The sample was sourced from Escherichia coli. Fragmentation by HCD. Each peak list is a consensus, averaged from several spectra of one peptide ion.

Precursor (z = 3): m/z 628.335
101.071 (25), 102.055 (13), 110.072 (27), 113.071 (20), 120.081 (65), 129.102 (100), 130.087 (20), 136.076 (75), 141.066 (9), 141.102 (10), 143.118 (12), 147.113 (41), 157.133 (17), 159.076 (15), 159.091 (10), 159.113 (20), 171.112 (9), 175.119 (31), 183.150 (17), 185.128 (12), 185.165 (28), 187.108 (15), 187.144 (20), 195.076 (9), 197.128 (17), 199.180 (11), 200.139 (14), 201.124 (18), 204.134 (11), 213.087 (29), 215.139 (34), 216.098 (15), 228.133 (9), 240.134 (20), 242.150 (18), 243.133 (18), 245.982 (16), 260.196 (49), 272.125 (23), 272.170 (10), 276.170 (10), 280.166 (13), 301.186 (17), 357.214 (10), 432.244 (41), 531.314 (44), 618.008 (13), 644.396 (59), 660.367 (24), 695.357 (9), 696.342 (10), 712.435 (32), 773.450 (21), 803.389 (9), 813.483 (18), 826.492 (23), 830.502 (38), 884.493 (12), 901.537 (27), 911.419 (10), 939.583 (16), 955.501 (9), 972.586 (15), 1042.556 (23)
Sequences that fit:
#1 FKQEYSQAASVLVGDIK - almost certain, 99%
Formula: C85H135N21O27 | Matched intensity: 50% | Cleavages seen: 10 of 16 | Order not shown by the fragments: F1-K2, Q3-Y5, S6-Q7, S10-V11, G14-D15
Interpreted peaks:
  101.071 imm. Q
  102.055 imm. E
  120.081 imm. F
  129.102 y1-H2O
  130.087 y1-NH3
  136.076 imm. Y
  147.113 y1
  260.196 y2
  272.125 int(VGD)
  276.170 b2
  357.214 y3-H2O
  432.244 y4
  531.314 y5
  644.396 y6
  696.342 b5
  803.389 b15-H2O^2
  813.483 y8-NH3
  830.502 y8
  884.493 y9-NH3
  901.537 y9
  911.419 b7
  972.586 y10